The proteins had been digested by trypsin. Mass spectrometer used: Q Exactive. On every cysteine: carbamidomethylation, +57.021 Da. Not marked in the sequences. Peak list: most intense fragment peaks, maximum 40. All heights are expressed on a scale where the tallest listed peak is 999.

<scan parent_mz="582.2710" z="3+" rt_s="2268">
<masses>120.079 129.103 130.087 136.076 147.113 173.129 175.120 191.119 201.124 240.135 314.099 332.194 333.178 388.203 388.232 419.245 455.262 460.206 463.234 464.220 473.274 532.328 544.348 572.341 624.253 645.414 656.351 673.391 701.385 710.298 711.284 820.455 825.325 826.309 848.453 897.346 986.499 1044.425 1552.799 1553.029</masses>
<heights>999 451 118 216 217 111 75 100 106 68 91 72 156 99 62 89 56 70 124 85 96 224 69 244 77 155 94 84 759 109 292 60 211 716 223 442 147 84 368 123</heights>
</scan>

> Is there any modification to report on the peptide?
Yes. Reportable: deamidation on Q15.

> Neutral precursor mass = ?
Neutral mass = 3 × (m/z − 1.00728) = 1743.791 Da.

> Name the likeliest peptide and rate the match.
1. KLGSSVEFADSCMGQ(deam)K (good)

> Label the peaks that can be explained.
120.079 = imm F, 129.103 = y1-H2O, 130.087 = y1-NH3, 147.113 = y1, 333.178 = y3, 455.262 = b5-H2O, 464.220 = y4, 473.274 = b5, 544.348 = a6, 572.341 = b6, 624.253 = y5, 673.391 = a7, 701.385 = b7, 711.284 = y6, 820.455 = a8, 826.309 = y7, 848.453 = b8, 897.346 = y8, 1044.425 = y9

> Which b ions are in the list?
b5, b6, b7 and b8.

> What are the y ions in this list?
y1, y3, y4, y5, y6, y7, y8 and y9.

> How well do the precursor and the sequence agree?
The mass error is +6.0 ppm, as the calculated m/z is 582.2675.

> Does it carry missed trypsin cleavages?
The sequence shows 1: after K1.